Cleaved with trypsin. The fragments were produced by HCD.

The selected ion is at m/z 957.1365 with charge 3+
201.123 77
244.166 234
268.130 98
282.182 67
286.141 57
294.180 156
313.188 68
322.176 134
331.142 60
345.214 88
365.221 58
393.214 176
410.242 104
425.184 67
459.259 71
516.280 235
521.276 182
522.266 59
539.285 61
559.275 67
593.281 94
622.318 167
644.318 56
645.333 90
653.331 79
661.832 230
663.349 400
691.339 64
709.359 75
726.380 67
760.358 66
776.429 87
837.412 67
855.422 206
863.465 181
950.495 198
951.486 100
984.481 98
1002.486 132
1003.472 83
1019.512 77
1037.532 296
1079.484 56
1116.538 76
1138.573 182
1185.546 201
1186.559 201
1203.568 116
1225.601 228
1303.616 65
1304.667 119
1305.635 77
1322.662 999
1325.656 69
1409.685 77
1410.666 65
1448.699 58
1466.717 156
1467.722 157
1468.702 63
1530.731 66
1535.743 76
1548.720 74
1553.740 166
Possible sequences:
  EPLAQTSQFGGSLSGSPSTSSSIFGGGTPK | 0.99
Modifications: none
Molecular formula: C123H193N33O46
Calculated mass: 2868.3777 Da
Precursor error: +3.5 ppm
Intensity explained: 84%
Measured neutral mass: 2868.388 Da
Peak labels: 244.166 (y2), 345.214 (y3), 459.259 (y5), 516.280 (y6), 663.349 (y7), 776.429 (y8), 863.465 (y9), 950.495 (y10), 1037.532 (y11), 1138.573 (y12), 1225.601 (y13), 1322.662 (y14), 661.832 (y14++), 1409.685 (y15), 1466.717 (y16), 1553.740 (y17), 539.285 (b5), 855.422 (b8), 1002.486 (b9), 1116.538 (b11), 1203.568 (b12), 645.333 (y7-H2O), 1019.512 (y11-H2O), 1304.667 (y14-H2O), 1305.635 (y14-NH3), 653.331 (y14-NH3++), 1448.699 (y16-H2O), 1535.743 (y17-H2O), 322.176 (b3-H2O), 393.214 (b4-H2O), 521.276 (b5-H2O), 522.266 (b5-NH3), 622.318 (b6-H2O), 709.359 (b7-H2O), 837.412 (b8-H2O), 984.481 (b9-H2O), 1185.546 (b12-H2O), 1186.559 (b12-NH3), 1530.731 (b16-NH3), 201.123 (internal-SL), 268.130 (internal-PST-H2O), 282.182 (internal-PLA), 286.141 (internal-PST), 313.188 (internal-LAQ), 410.242 (internal-PLAQ), 1467.722 (y16 M+1)